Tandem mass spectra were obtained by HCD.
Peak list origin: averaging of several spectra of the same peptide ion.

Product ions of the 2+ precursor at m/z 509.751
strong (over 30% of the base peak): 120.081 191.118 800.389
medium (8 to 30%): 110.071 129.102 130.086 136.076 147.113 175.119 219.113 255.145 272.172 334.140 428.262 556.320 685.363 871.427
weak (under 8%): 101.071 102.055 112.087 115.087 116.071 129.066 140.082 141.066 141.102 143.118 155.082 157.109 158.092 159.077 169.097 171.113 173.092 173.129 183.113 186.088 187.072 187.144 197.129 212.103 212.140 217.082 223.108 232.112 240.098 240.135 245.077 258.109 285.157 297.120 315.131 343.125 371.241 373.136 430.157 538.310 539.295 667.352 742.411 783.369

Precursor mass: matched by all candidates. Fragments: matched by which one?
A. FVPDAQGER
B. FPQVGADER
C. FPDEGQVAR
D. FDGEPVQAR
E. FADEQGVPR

E, which is FADEQGVPR.

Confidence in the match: 0.99
Peak labels: {"immonium F": 120.081, "y7": 800.389, "a2": 191.118, "y2": 272.172, "y1": 175.119, "y4": 428.262, "y8": 871.427, "y2-NH3": 255.145, "y5": 556.320, "y6": 685.363, "b2": 219.113, "b3": 334.140, "y5-NH3": 539.295, "immonium Q": 101.071, "internal-DE": 245.077, "internal-DEQG": 430.157, "immonium E": 102.055, "y1-NH3": 158.092, "y6-H2O": 667.352, "immonium R-NH3": 112.087, "internal-AD": 187.072, "internal-DE-CO": 217.082, "internal-AD-CO": 159.077, "internal-DEQ": 373.136, "internal-QG": 186.088, "y7-NH3": 783.369, "y3": 371.241, "internal-EQ-H2O": 240.098, "internal-EQG-H2O": 297.120, "internal-EQG": 315.131, "internal-VP": 197.129, "internal-EQ": 258.109, "y1-H2O": 157.109, "internal-QGV": 285.157}